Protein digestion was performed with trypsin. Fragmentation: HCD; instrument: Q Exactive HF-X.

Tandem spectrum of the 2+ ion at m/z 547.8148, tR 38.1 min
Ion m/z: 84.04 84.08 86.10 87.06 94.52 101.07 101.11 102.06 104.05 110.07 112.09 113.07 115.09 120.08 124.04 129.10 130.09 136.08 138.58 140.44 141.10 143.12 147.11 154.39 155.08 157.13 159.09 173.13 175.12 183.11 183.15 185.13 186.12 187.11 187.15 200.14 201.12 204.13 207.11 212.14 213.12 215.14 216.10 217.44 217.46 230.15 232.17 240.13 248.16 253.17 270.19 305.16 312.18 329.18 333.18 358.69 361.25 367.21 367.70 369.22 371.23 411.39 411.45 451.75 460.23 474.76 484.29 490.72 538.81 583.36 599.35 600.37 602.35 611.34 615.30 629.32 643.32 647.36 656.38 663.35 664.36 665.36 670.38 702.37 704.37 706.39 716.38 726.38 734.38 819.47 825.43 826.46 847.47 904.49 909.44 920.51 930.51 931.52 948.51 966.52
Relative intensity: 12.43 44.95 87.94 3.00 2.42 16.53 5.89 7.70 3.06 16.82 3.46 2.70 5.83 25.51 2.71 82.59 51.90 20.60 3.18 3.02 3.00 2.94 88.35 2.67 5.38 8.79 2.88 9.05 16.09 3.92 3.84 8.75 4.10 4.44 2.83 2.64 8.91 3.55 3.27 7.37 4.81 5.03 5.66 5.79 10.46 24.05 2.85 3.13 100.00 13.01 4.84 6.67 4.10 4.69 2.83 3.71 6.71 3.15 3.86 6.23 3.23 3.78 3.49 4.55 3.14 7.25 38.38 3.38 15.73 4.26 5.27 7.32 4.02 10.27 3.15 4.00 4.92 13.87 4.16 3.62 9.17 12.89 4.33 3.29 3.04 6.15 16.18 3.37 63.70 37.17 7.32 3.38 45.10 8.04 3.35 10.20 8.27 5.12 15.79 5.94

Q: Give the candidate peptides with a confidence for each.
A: IRVDYSITK
Estimated confidence: 99%

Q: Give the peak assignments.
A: 248.16 y2+, 147.11 y1+, 86.10 Imm-L/I, 129.10 y1-H2O+, 734.38 b6+, 130.09 y1-NH3+, 847.47 b7+, 84.08 Imm-K-NH3, 484.29 b4+, 819.47 a7+, 230.15 y2-H2O+, 136.08 Imm-Y, 716.38 b6-H2O+, 948.51 b8+, 538.81 precursor-H2O++, 647.36 b5+, 253.17 b2-NH3+, 611.34 y5+, 173.13 int. SI-CO, 201.12 int. SI, 930.51 b8-H2O+, 825.43 y7+, 474.76 b8++, 361.25 y3+, 706.39 a6+, 101.11 Imm-K, 215.14 int. IT, 270.19 b2+, 183.11 int. SI-H2O, 367.70 b6++, 358.69 b6-H2O++, 112.09 Imm-R-NH3, 726.38 y6+, 187.15 int. IT-CO

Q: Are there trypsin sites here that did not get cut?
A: The sequence shows 1: after R2.

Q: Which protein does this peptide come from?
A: Transformer-2 protein homolog alpha (Tra2a, Q6PFR5), residues 188 to 196.

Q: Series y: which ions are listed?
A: y1, y2, y3, y5, y6 and y7.